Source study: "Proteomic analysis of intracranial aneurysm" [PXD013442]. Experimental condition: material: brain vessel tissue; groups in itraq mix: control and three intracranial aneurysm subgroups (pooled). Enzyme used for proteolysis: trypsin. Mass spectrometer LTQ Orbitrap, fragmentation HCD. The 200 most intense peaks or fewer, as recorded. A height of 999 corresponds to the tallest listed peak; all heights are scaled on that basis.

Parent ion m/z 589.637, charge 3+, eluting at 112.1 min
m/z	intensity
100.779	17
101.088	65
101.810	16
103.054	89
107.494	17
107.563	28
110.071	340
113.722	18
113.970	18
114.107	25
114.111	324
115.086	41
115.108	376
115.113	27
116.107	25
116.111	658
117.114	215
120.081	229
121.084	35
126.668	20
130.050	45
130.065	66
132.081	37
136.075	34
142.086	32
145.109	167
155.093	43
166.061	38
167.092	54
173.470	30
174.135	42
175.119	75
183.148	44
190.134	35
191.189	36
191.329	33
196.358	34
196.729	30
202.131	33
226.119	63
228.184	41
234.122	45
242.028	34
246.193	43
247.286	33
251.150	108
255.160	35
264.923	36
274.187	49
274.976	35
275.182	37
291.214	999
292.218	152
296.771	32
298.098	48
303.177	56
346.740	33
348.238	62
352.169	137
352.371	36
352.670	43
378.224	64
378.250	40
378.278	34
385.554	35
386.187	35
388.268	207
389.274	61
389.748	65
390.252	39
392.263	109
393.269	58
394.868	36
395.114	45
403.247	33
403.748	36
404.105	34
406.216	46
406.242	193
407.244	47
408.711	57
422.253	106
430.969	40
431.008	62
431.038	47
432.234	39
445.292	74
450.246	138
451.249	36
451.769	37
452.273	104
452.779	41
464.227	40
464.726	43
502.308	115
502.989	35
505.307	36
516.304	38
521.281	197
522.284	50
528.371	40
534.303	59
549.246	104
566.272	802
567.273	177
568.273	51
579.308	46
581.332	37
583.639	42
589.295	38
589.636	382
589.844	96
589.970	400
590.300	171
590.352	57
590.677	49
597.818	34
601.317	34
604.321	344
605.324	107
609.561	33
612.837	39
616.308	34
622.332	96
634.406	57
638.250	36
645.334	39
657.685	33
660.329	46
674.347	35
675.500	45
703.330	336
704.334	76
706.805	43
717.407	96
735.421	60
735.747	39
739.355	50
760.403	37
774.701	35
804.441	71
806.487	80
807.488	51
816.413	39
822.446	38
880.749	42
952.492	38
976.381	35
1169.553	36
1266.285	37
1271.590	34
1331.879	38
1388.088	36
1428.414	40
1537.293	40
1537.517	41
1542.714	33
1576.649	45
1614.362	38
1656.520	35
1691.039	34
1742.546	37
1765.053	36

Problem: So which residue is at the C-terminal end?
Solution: K (lysine).

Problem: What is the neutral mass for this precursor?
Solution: 1765.889 Da, where the mass equals 3 times (m/z − 1.00728).

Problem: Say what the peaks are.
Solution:
- y1, 291.21
- y2, 406.24
- y3, 566.27
- y4, 703.33
- y4^2, 352.17
- y5, 816.41
- y5^2, 408.71
- b1, 202.13
- b2, 303.18
- b3, 450.25
- b4, 521.28
- b5, 622.33
- b6, 735.42
- b7, 822.45
- b10^2, 601.32
- y1-NH3, 274.19
- y3-NH3, 549.25
- y6-H2O^2, 464.23
- b3-H2O, 432.23
- b5-H2O, 604.32
- b6-H2O, 717.41
- b7-H2O, 804.44
- a1, 174.14
- a2, 275.18
- a3, 422.25
- precursor-H2O^3, 583.64
- precursor^3, 589.64
- internal-LH, 251.15
- internal-HC(cam), 298.10
- imm(H), 110.07
- imm(F), 120.08
- intact tag, 145.11
- tag reporter, 114.11
- tag reporter, 114.11
- tag reporter, 115.11
- tag reporter, 115.11
- tag reporter, 116.11
- tag reporter, 116.11
- tag reporter, 117.11
- imm(F) 13C, 121.08
- y1 13C, 292.22
- y4^2 13C, 352.67
- y2 13C, 407.24
- b3 13C, 451.25
- y6-H2O^2 13C, 464.73
- b4 13C, 522.28
- y3 13C, 567.27
- y3 13C2, 568.27
- precursor^3 13C, 589.97
- precursor^3 13C2, 590.30
- b5-H2O 13C, 605.32
- y4 13C, 704.33

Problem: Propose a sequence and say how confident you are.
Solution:
* (itraq4)-GTFATLSELHC(cam)DK(itraq4) (confidence 99%)